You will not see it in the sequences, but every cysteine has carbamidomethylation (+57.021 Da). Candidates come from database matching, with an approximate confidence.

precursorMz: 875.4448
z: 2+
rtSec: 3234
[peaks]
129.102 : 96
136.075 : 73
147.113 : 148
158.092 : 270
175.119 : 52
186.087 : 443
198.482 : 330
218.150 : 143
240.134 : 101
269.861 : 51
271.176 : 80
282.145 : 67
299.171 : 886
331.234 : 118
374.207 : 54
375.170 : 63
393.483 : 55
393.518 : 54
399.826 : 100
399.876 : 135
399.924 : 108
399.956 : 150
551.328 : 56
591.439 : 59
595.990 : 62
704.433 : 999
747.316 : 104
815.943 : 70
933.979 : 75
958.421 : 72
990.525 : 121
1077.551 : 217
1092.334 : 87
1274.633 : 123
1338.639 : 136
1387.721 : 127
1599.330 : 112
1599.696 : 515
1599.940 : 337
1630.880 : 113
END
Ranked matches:
1) NAIIGGM[Oxidation]SGNDPLYIAK (confident, 99%)
PTMs: oxidation on M7
Elemental formula: C76H124N20O25S
Intensity explained: 60%
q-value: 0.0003
From protein: DUF3421 domain-containing protein (A0A5K4FBP2)
Location: 97-113
Order taken from the database: N1-A2, G5-M7, G9-D11, P12-Y14
Fragment ions: 147.11 y1, 218.15 y2, 331.23 y3, 704.43 y6, 990.53 y9, 1077.55 y10, 1338.64 y13, 186.09 b2, 299.17 b3, 129.10 y1-H2O, 1274.63 y13-CH4SO, 1387.72 y14-CH4SO, 282.15 b3-NH3, 158.09 a2, 271.18 a3, 374.21 internal PLY, 375.17 internal IGGM[Oxidation], 136.08 imm. Y

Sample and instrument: The sample analysed here came from Schistosoma mansoni. Cleavage enzyme: trypsin. The instrument in this experiment was Q Exactive HF.